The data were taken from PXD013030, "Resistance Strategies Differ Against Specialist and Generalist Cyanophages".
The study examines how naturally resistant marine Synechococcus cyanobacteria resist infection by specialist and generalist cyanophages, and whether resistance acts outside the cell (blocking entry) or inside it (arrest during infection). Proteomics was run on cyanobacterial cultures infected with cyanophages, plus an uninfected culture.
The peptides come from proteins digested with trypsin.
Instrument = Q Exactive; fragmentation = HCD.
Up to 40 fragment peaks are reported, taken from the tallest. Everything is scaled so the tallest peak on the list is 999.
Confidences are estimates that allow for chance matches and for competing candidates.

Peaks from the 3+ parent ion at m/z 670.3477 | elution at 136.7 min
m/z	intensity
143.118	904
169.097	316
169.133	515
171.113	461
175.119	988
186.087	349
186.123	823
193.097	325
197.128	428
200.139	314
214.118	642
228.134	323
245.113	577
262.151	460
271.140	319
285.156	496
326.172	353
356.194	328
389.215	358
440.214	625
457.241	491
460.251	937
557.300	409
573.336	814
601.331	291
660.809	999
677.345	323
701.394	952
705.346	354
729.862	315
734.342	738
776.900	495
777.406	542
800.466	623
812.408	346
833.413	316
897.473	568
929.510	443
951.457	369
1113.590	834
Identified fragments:
m/z 175.12: y(1)+
m/z 389.22: y(3)+
m/z 460.25: y(4)+
m/z 573.34: y(5)+
m/z 701.39: y(6)+
m/z 800.47: y(7)+
m/z 929.51: y(8)+
m/z 1113.59: y(10)+
m/z 557.30: y(10)++
m/z 776.90: y(14)++
m/z 171.11: b(2)+
m/z 285.16: b(3)+
m/z 356.19: b(4)+
m/z 457.24: b(5)+
m/z 440.21: b(5)-NH3+
m/z 143.12: a(2)+
m/z 169.13: internal PV-CO
m/z 186.09: internal NA
m/z 186.12: internal VN-CO
m/z 197.13: internal PV
m/z 200.14: internal VQ-CO
m/z 214.12: internal VN
m/z 228.13: internal VQ
m/z 326.17: internal PVE
m/z 777.41: y(14)++ 13C
Candidates:
#1 AVNATPVENPSEVQLAVDR (confidence 0.99)
Mods: none; Molecular formula: C85H141N25O31; Calculated mass: 2008.0225 Da; Bonds covered: 12 of 18; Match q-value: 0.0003; Residues whose order the peaks leave open: A1-V2, P6-N9, P10-S11, V17-D18